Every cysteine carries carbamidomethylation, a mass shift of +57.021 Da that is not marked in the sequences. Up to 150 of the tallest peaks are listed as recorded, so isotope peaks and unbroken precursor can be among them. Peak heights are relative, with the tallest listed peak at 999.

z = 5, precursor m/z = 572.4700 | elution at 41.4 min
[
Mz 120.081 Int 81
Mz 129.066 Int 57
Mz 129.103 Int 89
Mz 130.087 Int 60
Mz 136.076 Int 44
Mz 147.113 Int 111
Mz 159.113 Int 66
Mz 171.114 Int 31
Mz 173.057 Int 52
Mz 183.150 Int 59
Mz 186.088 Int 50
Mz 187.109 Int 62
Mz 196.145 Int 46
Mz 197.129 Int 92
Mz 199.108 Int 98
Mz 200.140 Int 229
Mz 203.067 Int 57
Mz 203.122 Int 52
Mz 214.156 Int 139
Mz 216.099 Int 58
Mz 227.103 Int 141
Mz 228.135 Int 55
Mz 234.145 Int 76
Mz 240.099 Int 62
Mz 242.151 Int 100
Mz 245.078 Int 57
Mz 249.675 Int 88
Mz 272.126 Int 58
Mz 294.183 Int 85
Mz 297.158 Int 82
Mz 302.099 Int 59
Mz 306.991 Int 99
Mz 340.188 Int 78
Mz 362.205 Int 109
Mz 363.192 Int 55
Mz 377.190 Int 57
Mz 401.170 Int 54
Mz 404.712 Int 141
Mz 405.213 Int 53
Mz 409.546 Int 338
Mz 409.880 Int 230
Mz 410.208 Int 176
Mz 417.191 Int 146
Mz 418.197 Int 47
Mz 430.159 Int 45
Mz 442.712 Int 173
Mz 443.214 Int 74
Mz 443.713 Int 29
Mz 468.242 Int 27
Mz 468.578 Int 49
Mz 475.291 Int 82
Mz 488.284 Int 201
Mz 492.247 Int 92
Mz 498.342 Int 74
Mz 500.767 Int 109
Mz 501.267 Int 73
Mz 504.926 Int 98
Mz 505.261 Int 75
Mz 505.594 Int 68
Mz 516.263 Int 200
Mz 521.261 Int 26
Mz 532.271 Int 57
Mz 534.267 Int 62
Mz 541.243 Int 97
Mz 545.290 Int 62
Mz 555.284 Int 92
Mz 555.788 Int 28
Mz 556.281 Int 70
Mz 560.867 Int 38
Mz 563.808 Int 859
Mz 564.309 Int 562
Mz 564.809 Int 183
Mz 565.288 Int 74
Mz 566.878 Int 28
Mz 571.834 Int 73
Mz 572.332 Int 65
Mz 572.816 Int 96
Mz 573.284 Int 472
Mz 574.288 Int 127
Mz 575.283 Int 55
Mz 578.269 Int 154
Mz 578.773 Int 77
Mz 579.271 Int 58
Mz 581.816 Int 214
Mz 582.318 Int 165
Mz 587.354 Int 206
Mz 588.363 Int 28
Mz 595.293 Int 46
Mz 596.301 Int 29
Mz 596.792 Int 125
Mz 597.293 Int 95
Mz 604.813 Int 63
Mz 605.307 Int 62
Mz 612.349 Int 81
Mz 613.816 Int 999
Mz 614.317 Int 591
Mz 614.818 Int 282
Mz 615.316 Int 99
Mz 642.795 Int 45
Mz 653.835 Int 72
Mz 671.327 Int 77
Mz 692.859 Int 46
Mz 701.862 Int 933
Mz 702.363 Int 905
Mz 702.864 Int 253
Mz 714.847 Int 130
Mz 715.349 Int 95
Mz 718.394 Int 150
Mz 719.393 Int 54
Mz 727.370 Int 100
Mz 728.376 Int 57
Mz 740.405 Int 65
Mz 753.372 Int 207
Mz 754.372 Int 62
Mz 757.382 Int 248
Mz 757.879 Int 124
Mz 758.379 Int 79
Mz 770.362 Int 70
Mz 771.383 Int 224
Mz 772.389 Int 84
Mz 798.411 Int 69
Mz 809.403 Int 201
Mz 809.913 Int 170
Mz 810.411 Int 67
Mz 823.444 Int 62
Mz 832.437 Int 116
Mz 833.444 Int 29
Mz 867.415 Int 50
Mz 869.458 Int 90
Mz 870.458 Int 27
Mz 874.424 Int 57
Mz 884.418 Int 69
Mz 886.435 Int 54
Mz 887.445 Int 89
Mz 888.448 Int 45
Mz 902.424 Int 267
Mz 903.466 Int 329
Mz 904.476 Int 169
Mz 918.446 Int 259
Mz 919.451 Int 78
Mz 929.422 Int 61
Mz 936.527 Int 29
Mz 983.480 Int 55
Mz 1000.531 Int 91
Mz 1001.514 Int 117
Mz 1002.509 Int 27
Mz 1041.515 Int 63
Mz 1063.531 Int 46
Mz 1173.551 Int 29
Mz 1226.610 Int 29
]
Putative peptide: RMEVGPTMVGDEQSDPELM(ox)QHLGASK [0.99]
Modifications: oxidation on M19
Elemental formula: C117H192N34O43S3
Calculated mass: 2857.3045 Da
Matched intensity: 39%
Protein match: GTP cyclohydrolase 1 feedback regulatory protein (GCHFR, P30047)
Species: Homo sapiens
Fragment annotation: 147.113 [y1] | 234.145 [y2] | 362.205 [y4] | 475.291 [y5] | 612.349 [y6] | 740.405 [y7] | 887.445 [y8] | 1000.531 [y9] | 500.767 [y9^2+] | 565.288 [y10^2+] | 377.190 [y10^3+] | 1226.610 [y11] | 613.816 [y11^2+] | 409.546 [y11^3+] | 671.327 [y12^2+] | 714.847 [y13^2+] | 929.422 [y17^2+] | 417.191 [b3] | 516.263 [b4] | 771.383 [b7] | 902.424 [b8] | 1173.551 [b11] | 129.103 [y1-H2O] | 130.087 [y1-NH3] | 823.444 [y8-CH4SO] | 936.527 [y9-CH4SO] | 556.281 [y10-H2O^2+] | 581.816 [y11-CH4SO^2+] | 604.813 [y11-H2O^2+] | 770.362 [y14-NH3^2+] | 753.372 [b7-H2O] | 884.418 [b8-H2O] | 442.712 [b8-H2O^2+] | 983.480 [b9-H2O] | 492.247 [b9-H2O^2+] | 578.269 [b11-H2O^2+] | 642.795 [b12-H2O^2+] | 216.099 [int. GAS] | 242.151 [int. LGA] | 272.126 [int. VGD] | 302.099 [int. GDE] | 340.188 [int. PEL] | 401.170 [int. VGDE] | 430.159 [int. GDEQ] | 409.880 [y11^3+ isotope] | 418.197 [b3 isotope] | 443.214 [b8-H2O^2+ isotope] | 443.713 [b8-H2O^2+ 2nd isotope] | 501.267 [y9^2+ isotope] | 578.773 [b11-H2O^2+ isotope] | 579.271 [b11-H2O^2+ 2nd isotope] | 582.318 [y11-CH4SO^2+ isotope] | 614.317 [y11^2+ isotope] | 614.818 [y11^2+ 2nd isotope] | 615.316 [y11^2+ 3rd isotope] | 715.349 [y13^2+ isotope] | 754.372 [b7-H2O isotope] | 772.389 [b7 isotope] | 888.448 [y8 isotope]

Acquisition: The sample was prepared from Homo sapiens. Fragmentation | HCD.